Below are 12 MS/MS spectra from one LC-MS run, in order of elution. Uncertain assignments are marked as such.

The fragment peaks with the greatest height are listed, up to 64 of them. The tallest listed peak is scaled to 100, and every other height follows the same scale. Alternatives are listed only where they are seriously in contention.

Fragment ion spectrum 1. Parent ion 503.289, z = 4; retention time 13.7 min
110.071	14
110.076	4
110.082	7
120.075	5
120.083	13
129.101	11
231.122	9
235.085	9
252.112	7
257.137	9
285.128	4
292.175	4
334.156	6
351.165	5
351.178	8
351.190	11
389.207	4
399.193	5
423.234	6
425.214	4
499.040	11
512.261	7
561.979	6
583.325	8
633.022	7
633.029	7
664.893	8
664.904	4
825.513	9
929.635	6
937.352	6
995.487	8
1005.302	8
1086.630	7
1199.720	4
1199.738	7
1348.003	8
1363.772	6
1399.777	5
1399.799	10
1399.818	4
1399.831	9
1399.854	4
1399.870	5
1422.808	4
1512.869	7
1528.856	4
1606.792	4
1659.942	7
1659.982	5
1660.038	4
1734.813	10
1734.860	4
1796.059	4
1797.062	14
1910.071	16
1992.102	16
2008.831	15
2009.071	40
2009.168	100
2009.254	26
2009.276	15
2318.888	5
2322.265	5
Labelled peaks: 110.071 [imm(H)], 120.083 [imm(F)], 351.178 [b3], 664.893 [y10^2], 1199.738 [y9], 1399.818 [y11], 1659.982 [y13]
Hits:
- VNHFIAEFKRKHKKDI 0.90

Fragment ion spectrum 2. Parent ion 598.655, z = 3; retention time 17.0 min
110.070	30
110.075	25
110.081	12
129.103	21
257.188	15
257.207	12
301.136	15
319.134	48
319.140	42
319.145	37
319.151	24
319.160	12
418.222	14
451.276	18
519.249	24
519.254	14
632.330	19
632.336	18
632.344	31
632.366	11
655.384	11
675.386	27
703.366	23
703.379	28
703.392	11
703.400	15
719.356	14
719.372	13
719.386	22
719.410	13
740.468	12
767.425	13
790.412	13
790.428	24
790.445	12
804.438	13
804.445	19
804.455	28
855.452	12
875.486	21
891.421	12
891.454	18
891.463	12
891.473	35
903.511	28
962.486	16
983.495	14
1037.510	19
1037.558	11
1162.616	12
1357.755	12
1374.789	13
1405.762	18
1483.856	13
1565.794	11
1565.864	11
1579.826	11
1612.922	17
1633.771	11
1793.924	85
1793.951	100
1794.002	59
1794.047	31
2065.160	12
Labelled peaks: 110.070 [imm(H)], 319.140 [y2], 519.254 [y4], 632.344 [y5], 703.379 [y6], 719.372 [b6], 804.438 [y7], 891.454 [y8], 903.511 [b8], 962.486 [y9], 1162.616 [b11], 1565.864 [y14], 1793.951 [p]
Hits:
- IDKKSM[Oxidation]IASTAITVHY 0.99

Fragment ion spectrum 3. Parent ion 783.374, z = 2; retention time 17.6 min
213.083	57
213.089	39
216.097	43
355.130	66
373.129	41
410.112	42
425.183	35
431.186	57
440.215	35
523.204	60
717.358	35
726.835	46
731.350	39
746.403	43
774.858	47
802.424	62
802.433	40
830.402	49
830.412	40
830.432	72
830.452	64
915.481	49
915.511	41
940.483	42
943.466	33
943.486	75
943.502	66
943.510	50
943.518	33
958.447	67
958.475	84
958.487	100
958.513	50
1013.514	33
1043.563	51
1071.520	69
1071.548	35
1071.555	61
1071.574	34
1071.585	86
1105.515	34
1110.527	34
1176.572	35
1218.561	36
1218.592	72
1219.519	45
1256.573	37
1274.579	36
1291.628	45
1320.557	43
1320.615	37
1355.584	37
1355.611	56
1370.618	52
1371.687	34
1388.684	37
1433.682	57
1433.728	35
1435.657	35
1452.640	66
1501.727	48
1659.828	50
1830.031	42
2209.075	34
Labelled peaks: 216.097 [y2-H2O], 431.186 [y4-CH4SO], 717.358 [b13^2], 726.835 [y13^2], 774.858 [p-NH3^2], 915.511 [a9], 943.502 [b9], 958.475 [y9-CH4SO], 1043.563 [a10], 1071.555 [b10], 1176.572 [y11-CH4SO], 1218.592 [b11], 1355.611 [y12], 1433.682 [b13], 1452.640 [y13]
Hits:
- IPDFARSGVQM[Oxidation]NTN 0.90

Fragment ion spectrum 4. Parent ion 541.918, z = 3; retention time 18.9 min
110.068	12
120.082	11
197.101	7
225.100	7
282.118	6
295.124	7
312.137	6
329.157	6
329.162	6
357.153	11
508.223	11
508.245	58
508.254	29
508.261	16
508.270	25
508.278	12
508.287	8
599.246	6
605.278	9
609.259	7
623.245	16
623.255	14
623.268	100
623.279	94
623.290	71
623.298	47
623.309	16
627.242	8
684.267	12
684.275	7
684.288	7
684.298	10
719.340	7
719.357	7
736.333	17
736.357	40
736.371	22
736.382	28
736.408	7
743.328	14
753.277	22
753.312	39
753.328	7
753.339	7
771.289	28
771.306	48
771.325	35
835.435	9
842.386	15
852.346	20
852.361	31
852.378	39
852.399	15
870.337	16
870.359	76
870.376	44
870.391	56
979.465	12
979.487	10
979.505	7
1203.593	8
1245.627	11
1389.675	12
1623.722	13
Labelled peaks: 120.082 [imm(F)], 282.118 [internal SHG], 295.124 [y2], 312.137 [y5^2], 329.157 [internal DGR], 508.254 [y4], 605.278 [y5-H2O], 623.279 [y5], 627.242 [b6-H2O], 684.275 [b7-H2O], 719.340 [y13^2], 736.357 [y6], 771.306 [b8-H2O], 835.435 [y7], 870.376 [b9-H2O], 979.487 [y9], 1203.593 [y11]
Hits:
- EGSFSHGSVIDGRFE 0.99

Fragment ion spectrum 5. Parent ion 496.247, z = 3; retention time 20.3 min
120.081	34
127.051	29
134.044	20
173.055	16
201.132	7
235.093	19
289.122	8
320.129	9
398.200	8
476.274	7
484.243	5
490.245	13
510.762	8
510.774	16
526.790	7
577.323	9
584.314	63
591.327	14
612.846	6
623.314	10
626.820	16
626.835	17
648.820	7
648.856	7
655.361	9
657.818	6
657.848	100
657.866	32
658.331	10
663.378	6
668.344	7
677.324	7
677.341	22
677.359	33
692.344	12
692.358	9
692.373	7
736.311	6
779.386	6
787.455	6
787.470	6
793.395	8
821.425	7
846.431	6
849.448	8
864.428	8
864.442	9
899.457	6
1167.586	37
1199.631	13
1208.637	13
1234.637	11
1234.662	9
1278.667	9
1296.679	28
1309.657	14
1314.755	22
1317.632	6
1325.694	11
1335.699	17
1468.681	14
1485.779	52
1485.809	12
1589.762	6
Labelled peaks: 120.081 [imm(F)], 134.044 [y1], 173.055 [b2], 235.093 [y2], 320.129 [b3], 398.200 [b7^2], 490.245 [p-H2O^3], 510.762 [b9-H2O^2], 510.774 [y9^2], 584.314 [y10^2], 626.820 [b11^2], 657.848 [y11^2], 668.344 [b12-H2O^2], 677.341 [b12^2], 692.358 [y6], 793.395 [y7], 846.431 [y8-H2O], 864.442 [y8], 1234.637 [b11-H2O], 1296.679 [y11-H2O], 1335.699 [b12-H2O]
Hits:
- GDFFRATSRLTTD 0.99

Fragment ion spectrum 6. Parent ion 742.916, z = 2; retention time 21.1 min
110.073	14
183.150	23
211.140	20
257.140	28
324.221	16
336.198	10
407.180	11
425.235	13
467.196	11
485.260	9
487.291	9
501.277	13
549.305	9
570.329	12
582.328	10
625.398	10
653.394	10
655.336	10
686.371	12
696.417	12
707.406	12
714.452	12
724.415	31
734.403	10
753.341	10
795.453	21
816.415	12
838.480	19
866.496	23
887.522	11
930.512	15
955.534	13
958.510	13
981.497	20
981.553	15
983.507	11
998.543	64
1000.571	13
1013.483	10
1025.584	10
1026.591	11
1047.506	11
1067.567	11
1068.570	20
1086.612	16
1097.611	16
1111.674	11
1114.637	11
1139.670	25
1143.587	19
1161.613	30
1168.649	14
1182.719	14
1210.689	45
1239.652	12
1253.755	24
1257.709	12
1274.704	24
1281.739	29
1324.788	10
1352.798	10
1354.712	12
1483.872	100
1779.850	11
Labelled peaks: 183.150 [a2], 211.140 [b2], 487.291 [b4], 570.329 [b11^2], 686.371 [y14^2], 734.403 [p-NH3^2], 981.497 [y11-NH3], 998.543 [y11], 1139.670 [b11], 1143.587 [y12-H2O], 1161.613 [y12], 1210.689 [b12], 1274.704 [y13], 1281.739 [b13], 1354.712 [y14-NH3]
Hits:
- IPLYPVRSAAAAAAN 0.99

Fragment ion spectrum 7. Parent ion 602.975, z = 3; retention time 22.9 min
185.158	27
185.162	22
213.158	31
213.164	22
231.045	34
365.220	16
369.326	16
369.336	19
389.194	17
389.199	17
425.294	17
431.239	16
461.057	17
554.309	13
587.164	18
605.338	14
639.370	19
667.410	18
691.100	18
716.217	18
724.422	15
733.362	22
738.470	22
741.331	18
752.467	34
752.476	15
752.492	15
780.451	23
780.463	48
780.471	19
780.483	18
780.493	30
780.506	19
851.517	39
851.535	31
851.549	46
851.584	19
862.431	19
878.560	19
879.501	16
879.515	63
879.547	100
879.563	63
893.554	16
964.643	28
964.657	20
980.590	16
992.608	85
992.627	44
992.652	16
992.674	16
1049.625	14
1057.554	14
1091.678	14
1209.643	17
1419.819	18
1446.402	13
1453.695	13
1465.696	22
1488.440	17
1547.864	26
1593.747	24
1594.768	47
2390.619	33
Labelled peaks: 185.162 [a2], 213.158 [b2], 639.370 [b13-H2O^2], 716.217 [y7], 741.331 [y15^2], 752.476 [a8], 780.471 [b8], 879.547 [b9], 992.627 [b10], 1091.678 [b11], 1594.768 [y16]
Hits:
- VILPRGGSVLVTCSTSCD 0.90

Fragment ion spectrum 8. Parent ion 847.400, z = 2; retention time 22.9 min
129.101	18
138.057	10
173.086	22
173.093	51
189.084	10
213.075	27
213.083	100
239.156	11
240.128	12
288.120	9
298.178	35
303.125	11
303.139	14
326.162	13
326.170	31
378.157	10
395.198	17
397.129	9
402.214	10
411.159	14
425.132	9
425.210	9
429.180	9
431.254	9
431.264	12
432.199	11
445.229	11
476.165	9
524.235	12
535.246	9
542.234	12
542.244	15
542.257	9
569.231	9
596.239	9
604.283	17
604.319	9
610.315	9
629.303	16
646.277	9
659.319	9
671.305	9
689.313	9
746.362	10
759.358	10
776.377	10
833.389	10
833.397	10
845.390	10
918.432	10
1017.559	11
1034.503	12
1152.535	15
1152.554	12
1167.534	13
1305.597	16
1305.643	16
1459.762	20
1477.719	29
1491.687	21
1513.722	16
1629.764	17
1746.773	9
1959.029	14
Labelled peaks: 173.093 [y2], 189.084 [a2], 288.120 [y3], 326.170 [internal PDI], 411.159 [b4-H2O], 524.235 [b5-H2O], 542.244 [b5], 604.283 [y6], 671.305 [b6-H2O], 689.313 [b6], 1152.554 [y11], 1305.643 [b12], 1477.719 [y14]
Hits:
- DTPDIFSSQVSKTDPG 0.90

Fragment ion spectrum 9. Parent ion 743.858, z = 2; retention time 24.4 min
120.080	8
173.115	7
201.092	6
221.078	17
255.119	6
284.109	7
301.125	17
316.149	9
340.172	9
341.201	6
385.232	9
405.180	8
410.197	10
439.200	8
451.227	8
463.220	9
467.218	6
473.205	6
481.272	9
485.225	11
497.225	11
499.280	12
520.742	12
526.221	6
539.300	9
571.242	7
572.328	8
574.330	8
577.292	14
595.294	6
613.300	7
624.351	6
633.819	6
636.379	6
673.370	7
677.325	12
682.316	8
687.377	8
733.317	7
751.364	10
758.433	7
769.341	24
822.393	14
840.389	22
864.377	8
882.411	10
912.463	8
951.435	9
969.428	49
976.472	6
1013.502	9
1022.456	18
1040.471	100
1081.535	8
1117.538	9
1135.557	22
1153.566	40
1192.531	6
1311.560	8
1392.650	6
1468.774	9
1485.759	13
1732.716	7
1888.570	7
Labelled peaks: 221.078 [y2], 316.149 [y3-H2O], 410.197 [b5], 682.316 [b9], 769.341 [b10], 840.389 [b11], 951.435 [b12-H2O], 969.428 [b12], 1022.456 [b13-H2O], 1040.471 [b13], 1135.557 [b14-H2O], 1153.566 [b14]
Hits:
- SPGPASAGGSAEALLSD 0.99

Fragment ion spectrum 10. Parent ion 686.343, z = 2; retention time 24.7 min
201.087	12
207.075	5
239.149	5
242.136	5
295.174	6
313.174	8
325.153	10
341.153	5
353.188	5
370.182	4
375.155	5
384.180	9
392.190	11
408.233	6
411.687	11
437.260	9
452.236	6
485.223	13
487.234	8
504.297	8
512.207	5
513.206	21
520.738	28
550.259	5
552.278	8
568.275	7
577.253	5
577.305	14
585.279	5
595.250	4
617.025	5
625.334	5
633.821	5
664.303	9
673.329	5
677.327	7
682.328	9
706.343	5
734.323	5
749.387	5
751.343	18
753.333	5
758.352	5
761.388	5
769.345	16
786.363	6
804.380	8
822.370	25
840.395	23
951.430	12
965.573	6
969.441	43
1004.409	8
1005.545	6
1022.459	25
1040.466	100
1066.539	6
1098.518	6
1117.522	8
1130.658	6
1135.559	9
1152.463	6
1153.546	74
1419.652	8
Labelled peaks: 201.087 [internal AE], 392.190 [b5-H2O], 550.259 [b7-H2O], 568.275 [b7], 664.303 [b9-H2O], 677.327 [p-H2O^2], 682.328 [b9], 751.343 [b10-H2O], 769.345 [b10], 822.370 [b11-H2O], 840.395 [b11], 951.430 [b12-H2O], 969.441 [b12], 1022.459 [b13-H2O], 1040.466 [b13], 1135.559 [b14-H2O], 1153.546 [b14]
Hits:
- SPGPASAGGSAEALLS 0.90

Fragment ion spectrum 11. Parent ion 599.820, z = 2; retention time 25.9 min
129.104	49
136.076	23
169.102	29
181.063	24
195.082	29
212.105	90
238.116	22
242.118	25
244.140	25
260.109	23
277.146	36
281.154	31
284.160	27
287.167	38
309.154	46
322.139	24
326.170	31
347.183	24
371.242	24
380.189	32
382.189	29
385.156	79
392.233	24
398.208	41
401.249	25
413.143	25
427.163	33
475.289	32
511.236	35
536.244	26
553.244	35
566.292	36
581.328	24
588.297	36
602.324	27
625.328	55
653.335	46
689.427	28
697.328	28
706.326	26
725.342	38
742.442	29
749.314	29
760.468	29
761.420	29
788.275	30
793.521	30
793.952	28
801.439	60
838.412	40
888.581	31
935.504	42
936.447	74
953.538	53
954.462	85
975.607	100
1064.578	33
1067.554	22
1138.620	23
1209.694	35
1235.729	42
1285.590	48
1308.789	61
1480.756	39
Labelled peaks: 212.105 [b3-H2O], 309.154 [b4-H2O], 380.189 [b5-H2O], 398.208 [b5], 475.289 [y4], 566.292 [b7], 653.335 [b8], 801.439 [y8], 936.447 [b11-H2O], 954.462 [b11], 1067.554 [b12]
Hits:
- ASAPAPASATEIL 0.90

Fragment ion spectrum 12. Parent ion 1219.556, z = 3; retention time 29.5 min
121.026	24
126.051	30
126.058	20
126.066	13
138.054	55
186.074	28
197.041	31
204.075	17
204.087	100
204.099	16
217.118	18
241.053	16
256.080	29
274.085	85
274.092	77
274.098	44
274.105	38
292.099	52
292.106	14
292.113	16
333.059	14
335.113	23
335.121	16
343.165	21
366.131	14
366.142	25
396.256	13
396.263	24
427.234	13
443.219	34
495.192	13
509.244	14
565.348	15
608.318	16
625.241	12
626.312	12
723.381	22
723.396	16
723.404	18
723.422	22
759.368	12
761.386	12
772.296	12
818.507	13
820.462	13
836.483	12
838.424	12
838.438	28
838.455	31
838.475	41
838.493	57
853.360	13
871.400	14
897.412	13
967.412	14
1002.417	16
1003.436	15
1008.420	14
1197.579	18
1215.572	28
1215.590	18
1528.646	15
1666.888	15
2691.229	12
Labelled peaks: nothing assigned
Hits: none found

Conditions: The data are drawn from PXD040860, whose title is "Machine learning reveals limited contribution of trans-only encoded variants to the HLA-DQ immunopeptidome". The sample was sourced from Homo sapiens. Experimental condition: run type: fraction series; strain: IHW09043; material: HLA-homozygous B lymphoblastoid cells; medium: RPMI with 15% fetal bovine serum and sodium pyruvate; extract: HLA-DQ-bound peptides (SPVL3 antibody affinity eluate); fraction: RP-HPLC fraction 20. The peptides were analyzed without enzymatic digestion. Which instrument? TripleTOF 5600.